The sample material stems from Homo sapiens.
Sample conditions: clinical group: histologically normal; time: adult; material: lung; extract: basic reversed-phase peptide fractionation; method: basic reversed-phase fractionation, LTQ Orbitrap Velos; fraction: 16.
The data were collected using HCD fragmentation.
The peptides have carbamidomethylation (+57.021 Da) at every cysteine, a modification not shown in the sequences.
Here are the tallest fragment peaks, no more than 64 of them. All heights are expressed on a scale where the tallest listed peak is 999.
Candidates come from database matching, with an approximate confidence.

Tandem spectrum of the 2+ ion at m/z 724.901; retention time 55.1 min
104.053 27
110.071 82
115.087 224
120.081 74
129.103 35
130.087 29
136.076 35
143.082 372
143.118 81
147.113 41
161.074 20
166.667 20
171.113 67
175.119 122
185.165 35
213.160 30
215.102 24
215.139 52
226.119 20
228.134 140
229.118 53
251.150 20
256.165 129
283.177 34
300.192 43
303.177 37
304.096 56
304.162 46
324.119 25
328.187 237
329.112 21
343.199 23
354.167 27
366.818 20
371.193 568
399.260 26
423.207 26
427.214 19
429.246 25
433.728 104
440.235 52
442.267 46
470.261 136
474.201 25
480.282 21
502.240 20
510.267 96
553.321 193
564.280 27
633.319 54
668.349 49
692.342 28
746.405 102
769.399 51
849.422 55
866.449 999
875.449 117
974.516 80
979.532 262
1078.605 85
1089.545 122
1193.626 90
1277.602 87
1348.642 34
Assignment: (+43.01)-VLDVIPTDIHQR
Confidence: secure, 99%
Mods: carbamylation on the N-terminus
Elemental formula: C63H105N19O20
Matched intensity: 71%
Cleavages seen: 11 of 11
Protein match: Fructose-1,6-bisphosphatase 1 (FBP1, P09467)
Measured neutral mass: 1447.787 Da
Matched peaks: 110.071 -> H immonium; 115.087 -> a1; 143.082 -> b1; 175.119 -> y1; 185.165 -> int. VI-CO; 213.160 -> int. VI; 215.102 -> int. DV; 229.118 -> int. LD; 251.150 -> int. IH; 256.165 -> b2; 303.177 -> y2; 328.187 -> int. LDV; 343.199 -> a3; 371.193 -> b3; 423.207 -> y3-NH3; 433.728 -> y7^2; 440.235 -> y3; 442.267 -> a4; 470.261 -> b4; 553.321 -> y4; 564.280 -> int. PTDIH; 668.349 -> y5; 692.342 -> int. PTDIHQ; 769.399 -> y6; 849.422 -> y7-NH3; 866.449 -> y7; 979.532 -> y8; 1078.605 -> y9; 1193.626 -> y10